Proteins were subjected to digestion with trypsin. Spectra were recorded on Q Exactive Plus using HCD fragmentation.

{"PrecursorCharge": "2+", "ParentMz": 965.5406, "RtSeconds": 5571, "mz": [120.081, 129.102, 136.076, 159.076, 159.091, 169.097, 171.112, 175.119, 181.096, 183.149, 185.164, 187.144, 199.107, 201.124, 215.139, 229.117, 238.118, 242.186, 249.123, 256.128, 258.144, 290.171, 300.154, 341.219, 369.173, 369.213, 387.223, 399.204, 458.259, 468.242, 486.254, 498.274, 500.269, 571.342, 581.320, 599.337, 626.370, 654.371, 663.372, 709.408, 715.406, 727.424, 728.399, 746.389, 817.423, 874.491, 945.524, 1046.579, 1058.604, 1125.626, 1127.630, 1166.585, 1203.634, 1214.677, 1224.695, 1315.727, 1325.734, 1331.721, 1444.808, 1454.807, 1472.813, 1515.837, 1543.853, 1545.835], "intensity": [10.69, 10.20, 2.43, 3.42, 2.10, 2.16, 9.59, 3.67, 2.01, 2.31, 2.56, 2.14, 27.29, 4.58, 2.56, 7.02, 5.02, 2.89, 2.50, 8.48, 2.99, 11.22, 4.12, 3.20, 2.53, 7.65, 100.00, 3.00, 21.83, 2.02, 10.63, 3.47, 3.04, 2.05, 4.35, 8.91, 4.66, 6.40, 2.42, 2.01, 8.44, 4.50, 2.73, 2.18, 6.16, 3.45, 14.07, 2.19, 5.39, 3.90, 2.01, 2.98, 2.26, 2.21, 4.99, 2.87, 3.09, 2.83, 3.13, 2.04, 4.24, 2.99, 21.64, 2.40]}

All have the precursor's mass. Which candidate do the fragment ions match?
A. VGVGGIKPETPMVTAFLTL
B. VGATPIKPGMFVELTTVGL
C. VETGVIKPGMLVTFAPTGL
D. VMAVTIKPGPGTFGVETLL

C, namely VETGVIKPGMLVTFAPTGL.

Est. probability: 99%
Interpreted peaks: 290.171 (y3) | 387.223 (y4) | 458.259 (y5) | 1203.634 (y12) | 1331.721 (y13) | 1444.808 (y14) | 229.117 (b2) | 486.254 (b5) | 599.337 (b6) | 727.424 (b7) | 1125.626 (b11) | 1224.695 (b12) | 1325.734 (b13) | 663.372 (b13++) | 1472.813 (b14) | 1543.853 (b15) | 171.112 (y2-H2O) | 369.213 (y4-H2O) | 369.173 (b4-H2O) | 468.242 (b5-H2O) | 581.320 (b6-H2O) | 709.408 (b7-H2O) | 654.371 (b13-H2O++) | 1454.807 (b14-H2O) | 728.399 (b14-NH3++) | 201.124 (a2) | 571.342 (a6) | 159.076 (int(TG)) | 169.097 (int(AP)) | 181.096 (int(PT-H2O)) | 199.107 (int(PT)) | 238.118 (int(PTG-H2O)) | 242.186 (int(IK)) | 249.123 (int(TF)) | 256.128 (int(PTG)) | 258.144 (int(TGV)) | 399.204 (int(PGML)) | 498.274 (int(PGMLV)) | 120.081 (imm F)